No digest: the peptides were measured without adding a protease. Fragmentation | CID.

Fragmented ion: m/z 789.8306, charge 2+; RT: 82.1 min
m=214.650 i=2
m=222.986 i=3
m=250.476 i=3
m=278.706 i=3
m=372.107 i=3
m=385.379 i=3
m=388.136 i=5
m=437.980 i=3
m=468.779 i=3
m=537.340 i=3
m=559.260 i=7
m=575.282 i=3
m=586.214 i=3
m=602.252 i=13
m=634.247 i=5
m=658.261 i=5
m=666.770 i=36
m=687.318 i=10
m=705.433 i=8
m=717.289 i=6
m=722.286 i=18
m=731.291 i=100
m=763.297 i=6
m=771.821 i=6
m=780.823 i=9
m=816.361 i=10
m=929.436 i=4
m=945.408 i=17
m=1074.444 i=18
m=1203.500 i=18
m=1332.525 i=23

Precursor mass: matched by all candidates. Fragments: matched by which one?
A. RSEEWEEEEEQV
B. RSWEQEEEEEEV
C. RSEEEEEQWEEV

(B)

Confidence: 99%
Interpreted peaks: 388.136 internal-EEE; 559.260 b(4); 602.252 b(9)++; 658.261 b(10)-NH3++; 666.770 b(10)++; 687.318 b(5); 722.286 b(11)-H2O++; 731.291 b(11)++; 763.297 y(6); 780.823 precursor-H2O++; 816.361 b(6); 945.408 b(7); 1074.444 b(8); 1203.500 b(9); 1332.525 b(10)